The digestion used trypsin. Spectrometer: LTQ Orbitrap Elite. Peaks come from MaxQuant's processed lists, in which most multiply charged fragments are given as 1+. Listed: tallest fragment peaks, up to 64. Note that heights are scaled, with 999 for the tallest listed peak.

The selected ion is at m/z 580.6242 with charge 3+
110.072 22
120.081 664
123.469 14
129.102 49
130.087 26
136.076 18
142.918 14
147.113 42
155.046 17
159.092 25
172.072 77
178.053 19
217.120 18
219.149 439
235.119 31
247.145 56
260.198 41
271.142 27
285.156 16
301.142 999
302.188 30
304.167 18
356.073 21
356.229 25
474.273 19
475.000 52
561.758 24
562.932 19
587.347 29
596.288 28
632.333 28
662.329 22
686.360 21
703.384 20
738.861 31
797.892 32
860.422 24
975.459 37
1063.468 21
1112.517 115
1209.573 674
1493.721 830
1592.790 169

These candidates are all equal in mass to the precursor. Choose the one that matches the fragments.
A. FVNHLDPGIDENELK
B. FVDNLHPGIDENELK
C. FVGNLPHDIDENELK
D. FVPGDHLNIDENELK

FVGNLPHDIDENELK, listed as C.

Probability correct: 0.99
Annotation: imm H (110.07), imm F (120.08), y1-H2O (129.10), y1-NH3 (130.09), y1 (147.11), int. GN (172.07), a2 (219.15), int. PH (235.12), b2 (247.15), y2 (260.20), int. VGN (271.14), int. GNL (285.16), b3 (304.17), y10-H2O^2 (596.29), y5 (632.33), y13-NH3^2 (738.86), y7 (860.42), y8 (975.46), y9 (1112.52), y10 (1209.57), y13 (1493.72), y14 (1592.79)